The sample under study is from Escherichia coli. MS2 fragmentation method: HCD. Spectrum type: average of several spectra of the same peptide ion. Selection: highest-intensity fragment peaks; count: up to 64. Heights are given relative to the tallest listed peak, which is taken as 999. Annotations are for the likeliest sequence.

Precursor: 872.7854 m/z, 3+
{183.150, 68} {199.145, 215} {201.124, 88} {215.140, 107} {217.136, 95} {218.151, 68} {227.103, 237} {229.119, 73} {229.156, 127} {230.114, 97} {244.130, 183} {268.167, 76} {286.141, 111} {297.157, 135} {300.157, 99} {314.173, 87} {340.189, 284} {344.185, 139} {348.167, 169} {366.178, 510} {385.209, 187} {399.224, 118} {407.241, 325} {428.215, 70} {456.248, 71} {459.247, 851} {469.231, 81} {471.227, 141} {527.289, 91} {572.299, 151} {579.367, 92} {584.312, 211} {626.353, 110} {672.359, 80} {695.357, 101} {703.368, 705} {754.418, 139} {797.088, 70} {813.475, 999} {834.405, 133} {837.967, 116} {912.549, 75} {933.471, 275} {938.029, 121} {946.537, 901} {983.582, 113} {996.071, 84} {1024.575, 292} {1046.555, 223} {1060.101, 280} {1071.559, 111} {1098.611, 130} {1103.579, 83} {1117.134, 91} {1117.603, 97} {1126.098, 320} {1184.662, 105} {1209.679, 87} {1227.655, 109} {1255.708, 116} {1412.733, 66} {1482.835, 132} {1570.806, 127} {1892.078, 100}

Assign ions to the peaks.
y4 at 579.37; y6 +PH at 813.48; y6²⁺ at 407.24; y7 +V at 912.55; y8 +A at 983.58; y9 +D at 1098.61; y10 +E at 1227.66; y12 +NA at 1412.73; y14 +GT at 1570.81; y20²⁺ at 1126.10; b2 +DL at 229.12; b3 +H at 366.18; b7 at 834.41; b8 +V at 933.47; b9 +I at 1046.56; b10 +G at 1103.58; b13²⁺ +TNA at 695.36; b3-H2O at 348.17; a2 at 201.12; AVP internal at 268.17; DAV internal at 286.14; PEL internal at 340.19; EVIG internal at 399.22; PELE internal at 469.23

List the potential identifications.
#1 DLHPELEVIGTNAEDAVPHYLRK | 0.99

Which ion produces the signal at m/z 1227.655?
For m/z 1227.655, the assignment is y10: the last 10 residues (EDAVPHYLRK), charge 1+.

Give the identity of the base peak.
The peak at m/z 813.475 belongs to y6, i.e. the last 6 residues (PHYLRK), charge 1+.

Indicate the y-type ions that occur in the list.
y4, y6, y7, y8, y9, y10, y12, y14 and y20.